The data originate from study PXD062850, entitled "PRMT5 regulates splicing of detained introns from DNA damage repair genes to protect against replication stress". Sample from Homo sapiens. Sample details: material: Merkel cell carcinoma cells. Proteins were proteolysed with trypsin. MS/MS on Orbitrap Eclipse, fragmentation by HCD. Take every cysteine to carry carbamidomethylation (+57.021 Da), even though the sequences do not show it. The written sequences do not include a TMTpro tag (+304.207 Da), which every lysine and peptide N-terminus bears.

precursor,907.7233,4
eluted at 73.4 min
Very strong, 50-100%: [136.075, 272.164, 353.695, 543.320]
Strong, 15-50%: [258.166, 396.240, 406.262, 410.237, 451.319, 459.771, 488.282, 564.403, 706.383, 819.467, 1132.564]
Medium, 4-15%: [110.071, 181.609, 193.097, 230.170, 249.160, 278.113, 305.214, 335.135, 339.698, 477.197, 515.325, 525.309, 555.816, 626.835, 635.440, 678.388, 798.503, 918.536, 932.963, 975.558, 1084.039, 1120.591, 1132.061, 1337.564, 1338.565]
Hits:
1. THYIVGYNLPSYEYLYNLGDQYALK, carrying a sodium ion in place of a proton (+21.982 Da) at an undetermined site, high, 90%
Annotated peaks: 451.319 = y1; 564.403 = y2; 635.440 = y3; 798.503 = y4; 1120.591 = y7; 1132.061 = y16++; 406.262 = b1; 543.320 = b2; 272.164 = b2++; 706.383 = b3; 353.695 = b3++; 819.467 = b4; 410.237 = b4++; 918.536 = b5; 459.771 = b5++; 975.558 = b6; 488.282 = b6++; 626.835 = b8++; 525.309 = b2-H2O; 1132.564 = b16-NH3++; 515.325 = a2; 678.388 = a3; 278.113 = int. YN; 335.135 = int. GYN; 477.197 = int. PSYE; 110.071 = immonium H; 136.075 = immonium Y; 305.214 = cleaved tag